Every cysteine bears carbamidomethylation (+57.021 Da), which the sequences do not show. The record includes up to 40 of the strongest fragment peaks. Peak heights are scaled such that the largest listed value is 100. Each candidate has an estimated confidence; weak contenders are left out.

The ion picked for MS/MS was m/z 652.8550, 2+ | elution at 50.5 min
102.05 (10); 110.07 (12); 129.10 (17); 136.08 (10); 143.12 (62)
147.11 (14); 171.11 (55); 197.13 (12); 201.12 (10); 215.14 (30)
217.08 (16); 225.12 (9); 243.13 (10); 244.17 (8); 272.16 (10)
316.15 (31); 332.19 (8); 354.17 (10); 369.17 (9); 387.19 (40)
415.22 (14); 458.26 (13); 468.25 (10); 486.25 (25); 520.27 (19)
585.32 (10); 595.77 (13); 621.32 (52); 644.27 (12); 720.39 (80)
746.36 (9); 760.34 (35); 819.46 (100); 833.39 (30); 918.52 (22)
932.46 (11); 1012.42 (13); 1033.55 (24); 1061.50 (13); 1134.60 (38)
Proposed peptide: AVTDVVVTSTNAK [99%]
Mods: none | Chemical formula: C55H97N15O21 | Monoisotopic mass: 1303.6983 Da | Precursor error: -2.2 ppm | Intensity explained: 74% | Bonds covered: 9 of 12 | Precursor neutral mass: 1303.695 Da
Peak assignments: 129.10 -> y_1-H2O, 143.12 -> a_2, 147.11 -> y_1, 171.11 -> b_2, 201.12 -> y_2-NH3, 217.08 -> int. TD, 244.17 -> a_3, 272.16 -> b_3, 316.15 -> int. VTD, 332.19 -> y_3, 369.17 -> b_4-H2O, 387.19 -> b_4, 415.22 -> int. VTDV, 458.26 -> a_5, 468.25 -> b_5-H2O, 486.25 -> b_5, 520.27 -> y_5, 585.32 -> b_6, 621.32 -> y_6, 720.39 -> y_7, 819.46 -> y_8, 918.52 -> y_9, 1033.55 -> y_10, 1134.60 -> y_11
Likely also present: EIEVSGNNWQK [z=2] - 243.13 -> b_2, 746.36 -> y_6, 833.39 -> y_7, 932.46 -> y_8, 1061.50 -> y_9

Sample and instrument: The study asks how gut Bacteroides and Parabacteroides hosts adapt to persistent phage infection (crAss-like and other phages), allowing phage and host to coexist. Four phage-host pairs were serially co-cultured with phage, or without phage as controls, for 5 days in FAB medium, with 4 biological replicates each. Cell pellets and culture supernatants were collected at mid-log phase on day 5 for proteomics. Peptides were produced with trypsin as the protease. The spectra come from Orbitrap Exploris 480, and fragmentation was by HCD.